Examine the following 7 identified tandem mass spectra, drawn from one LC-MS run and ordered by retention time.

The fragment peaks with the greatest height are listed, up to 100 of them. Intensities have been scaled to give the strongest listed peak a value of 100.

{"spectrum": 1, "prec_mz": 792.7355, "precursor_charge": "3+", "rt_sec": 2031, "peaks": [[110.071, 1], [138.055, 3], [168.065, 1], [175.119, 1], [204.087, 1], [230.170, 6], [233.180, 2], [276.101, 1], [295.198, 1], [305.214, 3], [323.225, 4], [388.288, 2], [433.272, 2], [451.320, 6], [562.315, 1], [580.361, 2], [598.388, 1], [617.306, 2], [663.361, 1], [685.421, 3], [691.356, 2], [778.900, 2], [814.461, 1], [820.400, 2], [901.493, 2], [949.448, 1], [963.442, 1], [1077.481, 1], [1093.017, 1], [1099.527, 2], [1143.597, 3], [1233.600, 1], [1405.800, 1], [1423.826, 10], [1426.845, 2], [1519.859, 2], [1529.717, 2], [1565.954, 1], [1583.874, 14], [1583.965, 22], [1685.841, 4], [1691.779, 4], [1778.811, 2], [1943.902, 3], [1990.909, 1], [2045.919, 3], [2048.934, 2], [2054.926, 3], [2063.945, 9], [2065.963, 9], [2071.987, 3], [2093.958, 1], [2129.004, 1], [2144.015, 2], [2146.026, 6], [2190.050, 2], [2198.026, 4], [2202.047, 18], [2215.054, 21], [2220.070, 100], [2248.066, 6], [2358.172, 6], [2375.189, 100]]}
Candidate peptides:
- [TMTpro]-QEEERQEGGQSESFK[TMTpro]: very likely
Modified residues: a TMTpro tag on the N-terminus and a TMTpro tag on K15; Error: -0.1 ppm; Bonds covered: 10 of 14; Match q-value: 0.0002; Protein match: Probable ATP-dependent RNA helicase DDX46 (Ddx46, Q62780); Protein's organism: Rattus norvegicus
Explained peaks:
mz,ion
451.320,y1
598.388,y2
685.421,y3
814.461,y4
901.493,y5
1143.597,y8
778.900,y11++
1685.841,y12
433.272,b1
562.315,b2
691.356,b3
820.400,b4
1233.600,b7
617.306,b7++
1691.779,b12
1778.811,b13
963.442,b14++
663.361,a3
305.214,tag ion

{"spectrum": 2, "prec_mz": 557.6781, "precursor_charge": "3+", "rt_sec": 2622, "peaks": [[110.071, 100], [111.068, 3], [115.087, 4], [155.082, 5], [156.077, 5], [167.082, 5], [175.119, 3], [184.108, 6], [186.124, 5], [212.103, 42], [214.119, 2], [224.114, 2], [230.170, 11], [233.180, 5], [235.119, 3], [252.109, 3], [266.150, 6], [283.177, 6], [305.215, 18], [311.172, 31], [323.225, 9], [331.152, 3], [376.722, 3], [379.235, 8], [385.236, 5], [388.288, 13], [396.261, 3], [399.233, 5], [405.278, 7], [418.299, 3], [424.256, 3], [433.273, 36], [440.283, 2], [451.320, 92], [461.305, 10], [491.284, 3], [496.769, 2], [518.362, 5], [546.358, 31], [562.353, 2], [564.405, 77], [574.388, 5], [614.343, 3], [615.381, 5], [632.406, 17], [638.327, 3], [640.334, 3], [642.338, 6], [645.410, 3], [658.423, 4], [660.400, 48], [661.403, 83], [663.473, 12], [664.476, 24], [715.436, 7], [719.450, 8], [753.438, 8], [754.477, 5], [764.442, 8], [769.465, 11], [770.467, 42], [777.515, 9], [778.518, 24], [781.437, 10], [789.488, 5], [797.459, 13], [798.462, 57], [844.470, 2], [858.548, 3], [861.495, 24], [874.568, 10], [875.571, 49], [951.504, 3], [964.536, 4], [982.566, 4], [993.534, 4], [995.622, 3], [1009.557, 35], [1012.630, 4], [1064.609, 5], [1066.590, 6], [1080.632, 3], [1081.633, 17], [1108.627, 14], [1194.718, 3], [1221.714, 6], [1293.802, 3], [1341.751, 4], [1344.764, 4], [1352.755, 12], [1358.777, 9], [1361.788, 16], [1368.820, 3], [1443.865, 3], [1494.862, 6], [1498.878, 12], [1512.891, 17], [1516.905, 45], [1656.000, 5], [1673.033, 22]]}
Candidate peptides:
- [TMTpro]-QLNHPNVIK[TMTpro]: near certain
Modified residues: a TMTpro tag on the N-terminus and a TMTpro tag on K9; Error: +0.0 ppm; Bonds covered: 8 of 8; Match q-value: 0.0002; Protein match: Serine/threonine-protein kinase Nek7 (Nek7, D3ZBE5); Protein's organism: Rattus norvegicus
Explained peaks:
mz,ion
451.320,y1
564.405,y2
663.473,y3
777.515,y4
874.568,y5
433.273,b1
546.358,b2
660.400,b3
797.459,b4
399.233,b4++
405.278,a1
518.362,a2
632.406,a3
769.465,a4
311.172,int PNV
424.256,int PNVI
110.071,immonium H
305.215,tag ion

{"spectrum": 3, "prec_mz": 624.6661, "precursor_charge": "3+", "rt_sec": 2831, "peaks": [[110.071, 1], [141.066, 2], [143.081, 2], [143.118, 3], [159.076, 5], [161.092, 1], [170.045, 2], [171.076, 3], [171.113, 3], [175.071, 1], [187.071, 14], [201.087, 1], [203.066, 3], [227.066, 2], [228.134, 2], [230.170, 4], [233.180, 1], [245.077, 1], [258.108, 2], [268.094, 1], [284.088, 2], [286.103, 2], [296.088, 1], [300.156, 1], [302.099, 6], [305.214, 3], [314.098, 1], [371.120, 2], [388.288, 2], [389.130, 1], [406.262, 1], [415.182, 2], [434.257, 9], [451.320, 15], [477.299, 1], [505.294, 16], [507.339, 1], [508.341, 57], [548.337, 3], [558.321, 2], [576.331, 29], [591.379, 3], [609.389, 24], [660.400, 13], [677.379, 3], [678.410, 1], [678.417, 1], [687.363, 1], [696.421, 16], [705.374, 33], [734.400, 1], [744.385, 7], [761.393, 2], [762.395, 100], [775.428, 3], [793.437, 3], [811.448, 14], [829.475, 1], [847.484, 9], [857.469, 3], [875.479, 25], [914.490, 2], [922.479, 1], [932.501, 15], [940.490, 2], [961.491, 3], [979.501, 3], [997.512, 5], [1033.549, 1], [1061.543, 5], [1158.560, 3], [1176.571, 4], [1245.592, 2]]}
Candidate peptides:
- [TMTpro]-EAAEGLGEDSTGK[TMTpro]: near certain
Modified residues: a TMTpro tag on the N-terminus and a TMTpro tag on K13; Error: -0.2 ppm; Bonds covered: 12 of 12; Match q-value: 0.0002; Protein match: CRACD like (Cracdl, A0A8I6AQQ3); Protein's organism: Rattus norvegicus
Explained peaks:
mz,ion
451.320,y1
508.341,y2
609.389,y3
696.421,y4
811.448,y5
940.490,y6
997.512,y7
434.257,b1
505.294,b2
576.331,b3
705.374,b4
762.395,b5
875.479,b6
932.501,b7
1061.543,b8
1176.571,b9
591.379,y3-H2O
678.410,y4-H2O
793.437,y5-H2O
922.479,y6-H2O
979.501,y7-H2O
558.321,b3-H2O
687.363,b4-H2O
744.385,b5-H2O
857.469,b6-H2O
914.490,b7-H2O
1158.560,b9-H2O
1245.592,b10-H2O
406.262,a1
477.299,a2
548.337,a3
677.379,a4
734.400,a5
847.484,a6
1033.549,a8
141.066,int TG-H2O
143.081,int AA
143.118,int GL-CO
159.076,int TG
171.113,int GL
175.071,int DS-CO
187.071,int EG
201.087,int AE
203.066,int DS
227.066,int ED-H2O
228.134,int GLG
245.077,int ED
258.108,int AEG
284.088,int GED-H2O
300.156,int EGL
302.099,int GED
389.130,int GEDS
415.182,int LGED
305.214,tag ion

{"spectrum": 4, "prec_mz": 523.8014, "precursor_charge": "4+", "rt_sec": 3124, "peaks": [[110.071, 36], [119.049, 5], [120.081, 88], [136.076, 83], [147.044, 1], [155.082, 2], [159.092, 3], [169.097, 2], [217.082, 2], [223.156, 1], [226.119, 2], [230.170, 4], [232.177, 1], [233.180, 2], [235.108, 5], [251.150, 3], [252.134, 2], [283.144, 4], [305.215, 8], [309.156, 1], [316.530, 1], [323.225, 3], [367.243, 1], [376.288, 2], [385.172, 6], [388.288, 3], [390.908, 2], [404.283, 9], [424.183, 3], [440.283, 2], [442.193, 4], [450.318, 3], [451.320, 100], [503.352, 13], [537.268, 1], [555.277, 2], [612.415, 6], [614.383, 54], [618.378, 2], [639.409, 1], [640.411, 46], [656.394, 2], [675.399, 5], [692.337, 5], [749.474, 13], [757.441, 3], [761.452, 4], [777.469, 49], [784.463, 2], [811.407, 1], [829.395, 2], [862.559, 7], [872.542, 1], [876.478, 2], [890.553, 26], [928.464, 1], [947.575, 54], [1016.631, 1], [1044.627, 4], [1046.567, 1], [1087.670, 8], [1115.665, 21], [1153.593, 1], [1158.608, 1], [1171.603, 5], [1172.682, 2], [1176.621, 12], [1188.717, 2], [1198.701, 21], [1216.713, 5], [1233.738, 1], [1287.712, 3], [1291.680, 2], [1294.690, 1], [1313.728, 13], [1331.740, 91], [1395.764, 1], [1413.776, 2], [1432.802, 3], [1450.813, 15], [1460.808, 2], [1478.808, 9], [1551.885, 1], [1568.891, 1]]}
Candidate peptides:
- [TMTpro]-VVHHLGPATDFYK[TMTpro]: near certain
Modified residues: a TMTpro tag on the N-terminus and a TMTpro tag on K13; Error: +0.1 ppm; Bonds covered: 12 of 12; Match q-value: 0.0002; Protein match: SEC24 homolog B, COPII coat complex component (Sec24b, A0ABK0LR69); Protein's organism: Rattus norvegicus
Explained peaks:
mz,ion
451.320,y1
614.383,y2
761.452,y3
876.478,y4
404.283,b1
503.352,b2
640.411,b3
777.469,b4
890.553,b5
947.575,b6
316.530,b6+++
1044.627,b7
1115.665,b8
1216.713,b9
1331.740,b10
1478.808,b11
872.542,b5-H2O
1198.701,b9-H2O
1313.728,b10-H2O
1460.808,b11-H2O
376.288,a1
612.415,a3
749.474,a4
862.559,a5
1016.631,a7
1087.670,a8
1188.717,a9
1450.813,a11
155.082,int GP
169.097,int PA
217.082,int TD
223.156,int HL-CO
226.119,int GPA
251.150,int HL
385.172,int PATD
110.071,immonium H
120.081,immonium F
136.076,immonium Y
305.215,tag ion

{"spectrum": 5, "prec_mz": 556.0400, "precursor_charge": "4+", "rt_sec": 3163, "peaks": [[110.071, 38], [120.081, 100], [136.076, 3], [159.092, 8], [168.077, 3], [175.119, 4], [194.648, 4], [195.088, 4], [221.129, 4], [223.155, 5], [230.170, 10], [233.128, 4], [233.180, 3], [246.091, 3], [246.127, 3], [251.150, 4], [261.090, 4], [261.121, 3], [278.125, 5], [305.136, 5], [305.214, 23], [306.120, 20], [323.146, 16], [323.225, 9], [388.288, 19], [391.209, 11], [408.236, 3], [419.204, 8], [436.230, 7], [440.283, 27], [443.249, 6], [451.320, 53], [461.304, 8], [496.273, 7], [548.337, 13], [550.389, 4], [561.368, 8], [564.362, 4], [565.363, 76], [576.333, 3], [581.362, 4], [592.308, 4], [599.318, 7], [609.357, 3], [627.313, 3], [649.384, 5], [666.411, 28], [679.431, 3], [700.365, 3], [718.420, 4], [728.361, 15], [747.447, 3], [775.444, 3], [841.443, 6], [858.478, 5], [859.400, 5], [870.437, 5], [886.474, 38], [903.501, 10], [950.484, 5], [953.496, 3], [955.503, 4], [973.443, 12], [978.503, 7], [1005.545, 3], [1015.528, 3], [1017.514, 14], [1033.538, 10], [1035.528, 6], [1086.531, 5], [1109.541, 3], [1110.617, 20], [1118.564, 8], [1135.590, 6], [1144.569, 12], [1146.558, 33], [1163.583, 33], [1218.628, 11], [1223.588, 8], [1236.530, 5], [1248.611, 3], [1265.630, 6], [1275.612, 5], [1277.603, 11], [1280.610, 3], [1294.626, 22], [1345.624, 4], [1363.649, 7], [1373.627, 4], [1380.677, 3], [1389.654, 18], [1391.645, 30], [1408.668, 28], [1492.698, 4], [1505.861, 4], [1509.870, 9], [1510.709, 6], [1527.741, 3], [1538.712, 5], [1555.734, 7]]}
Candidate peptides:
- [TMTpro]-QGHIYMEMNFTNK[TMTpro]: near certain
Modified residues: a TMTpro tag on the N-terminus and a TMTpro tag on K13; Error: -0.4 ppm; Bonds covered: 7 of 12; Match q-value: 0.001; Protein match: AP-2 complex subunit beta (Ap2b1, P62944); Protein's organism: Rattus norvegicus
Explained peaks:
mz,ion
451.320,y1
565.363,y2
666.411,y3
903.501,b5
1163.583,b7
1294.626,b8
1408.668,b9
1555.734,b10
548.337,y2-NH3
649.384,y3-NH3
886.474,b5-NH3
443.249,b5-H2O++
1017.514,b6-NH3
1146.558,b7-NH3
1277.603,b8-NH3
1391.645,b9-NH3
1538.712,b10-NH3
1135.590,a7
1380.677,a9
1527.741,a10
195.088,int GH
223.155,int HI-CO
246.091,int MN
251.150,int HI
261.090,int ME
110.071,immonium H
120.081,immonium F
136.076,immonium Y
305.214,tag ion

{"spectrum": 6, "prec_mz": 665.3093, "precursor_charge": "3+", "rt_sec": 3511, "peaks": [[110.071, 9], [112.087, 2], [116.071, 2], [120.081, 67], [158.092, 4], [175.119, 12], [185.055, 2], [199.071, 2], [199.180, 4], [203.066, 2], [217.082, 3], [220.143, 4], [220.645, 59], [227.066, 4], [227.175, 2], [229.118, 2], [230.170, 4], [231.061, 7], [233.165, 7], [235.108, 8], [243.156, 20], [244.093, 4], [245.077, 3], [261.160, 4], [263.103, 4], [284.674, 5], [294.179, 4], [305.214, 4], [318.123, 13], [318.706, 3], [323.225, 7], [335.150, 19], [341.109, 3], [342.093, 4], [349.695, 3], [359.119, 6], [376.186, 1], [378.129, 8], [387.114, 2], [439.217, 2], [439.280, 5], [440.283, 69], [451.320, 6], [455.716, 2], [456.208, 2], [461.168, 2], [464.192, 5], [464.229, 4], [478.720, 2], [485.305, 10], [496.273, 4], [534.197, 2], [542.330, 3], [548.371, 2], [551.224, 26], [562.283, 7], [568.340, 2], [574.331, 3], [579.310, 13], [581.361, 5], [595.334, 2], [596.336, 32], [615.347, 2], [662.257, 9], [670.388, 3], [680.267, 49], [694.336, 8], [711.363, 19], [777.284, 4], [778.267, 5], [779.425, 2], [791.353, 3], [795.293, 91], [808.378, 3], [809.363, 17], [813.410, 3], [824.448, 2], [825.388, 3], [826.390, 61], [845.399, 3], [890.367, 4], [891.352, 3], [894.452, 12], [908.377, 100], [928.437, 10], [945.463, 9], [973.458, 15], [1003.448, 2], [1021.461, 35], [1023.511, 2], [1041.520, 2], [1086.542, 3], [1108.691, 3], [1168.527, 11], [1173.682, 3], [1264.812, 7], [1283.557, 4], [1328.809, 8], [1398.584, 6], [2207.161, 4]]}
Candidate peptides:
- [TMTpro]-YQDDFLLDESEC[Carbamidomethyl]R: near certain
Modified residues: a TMTpro tag on the N-terminus and carbamidomethylation on C12; Error: +0.1 ppm; Bonds covered: 11 of 12; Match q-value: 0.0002; Protein match: Serine/threonine-protein kinase DCLK1 (Dclk1, A0A8I5ZWQ8); Protein's organism: Rattus norvegicus
Explained peaks:
mz,ion
175.119,y1
335.150,y2
464.192,y3
551.224,y4
680.267,y5
795.293,y6
908.377,y7
1021.461,y8
1168.527,y9
1283.557,y10
1398.584,y11
596.336,b2
711.363,b3
826.390,b4
973.458,b5
1086.542,b6
158.092,y1-NH3
318.123,y2-NH3
534.197,y4-NH3
662.257,y5-H2O
777.284,y6-H2O
778.267,y6-NH3
890.367,y7-H2O
891.352,y7-NH3
1003.448,y8-H2O
579.310,b2-NH3
694.336,b3-NH3
808.378,b4-H2O
809.363,b4-NH3
440.283,a1
568.340,a2
945.463,a5
199.071,int ES-H2O
199.180,int LL-CO
203.066,int DD-CO
217.082,int ES
227.066,int DE-H2O
227.175,int LL
229.118,int LD
231.061,int DD
233.165,int FL-CO
235.108,int DF-CO
244.093,int QD
245.077,int DE
261.160,int FL
263.103,int DF
359.119,int QDD
376.186,int DFL
378.129,int DDF
112.087,immonium R-NH3
120.081,immonium F
305.214,tag ion

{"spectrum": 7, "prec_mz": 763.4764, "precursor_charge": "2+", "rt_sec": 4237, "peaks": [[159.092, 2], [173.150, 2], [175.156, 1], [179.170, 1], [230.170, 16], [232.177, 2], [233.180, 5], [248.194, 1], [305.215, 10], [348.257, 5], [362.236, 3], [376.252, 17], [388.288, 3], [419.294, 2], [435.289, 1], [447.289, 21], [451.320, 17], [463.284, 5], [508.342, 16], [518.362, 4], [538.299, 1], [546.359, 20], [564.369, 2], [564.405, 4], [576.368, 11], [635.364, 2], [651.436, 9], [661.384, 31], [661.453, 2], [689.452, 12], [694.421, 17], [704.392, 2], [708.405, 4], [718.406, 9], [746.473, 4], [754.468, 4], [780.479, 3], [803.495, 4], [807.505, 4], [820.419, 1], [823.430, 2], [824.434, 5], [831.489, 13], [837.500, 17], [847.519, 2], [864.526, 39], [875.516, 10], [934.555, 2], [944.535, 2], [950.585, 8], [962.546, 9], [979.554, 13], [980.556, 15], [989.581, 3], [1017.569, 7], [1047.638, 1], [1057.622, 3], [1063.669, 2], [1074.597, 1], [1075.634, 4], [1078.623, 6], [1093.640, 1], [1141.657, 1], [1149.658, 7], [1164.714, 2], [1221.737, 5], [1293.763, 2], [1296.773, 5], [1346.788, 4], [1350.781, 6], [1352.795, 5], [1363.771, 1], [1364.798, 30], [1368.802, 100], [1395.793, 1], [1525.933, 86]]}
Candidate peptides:
- [TMTpro]-GTLLGESLK[TMTpro]: near certain
Modified residues: a TMTpro tag on the N-terminus and a TMTpro tag on K9; Error: +0.7 ppm; Bonds covered: 8 of 8; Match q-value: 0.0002
Explained peaks:
mz,ion
451.320,y1
564.405,y2
651.436,y3
780.479,y4
837.500,y5
950.585,y6
1063.669,y7
1164.714,y8
362.236,b1
463.284,b2
576.368,b3
689.452,b4
746.473,b5
875.516,b6
962.546,b7
1075.634,b8
944.535,b7-H2O
1057.622,b8-H2O
435.289,a2
661.453,a4
847.519,a6
934.555,a7
1047.638,a8
754.468,precursor-H2O++
305.215,tag ion

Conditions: Biological source: Rattus norvegicus. Digestion protease: trypsin. Source instrument: Q Exactive HF.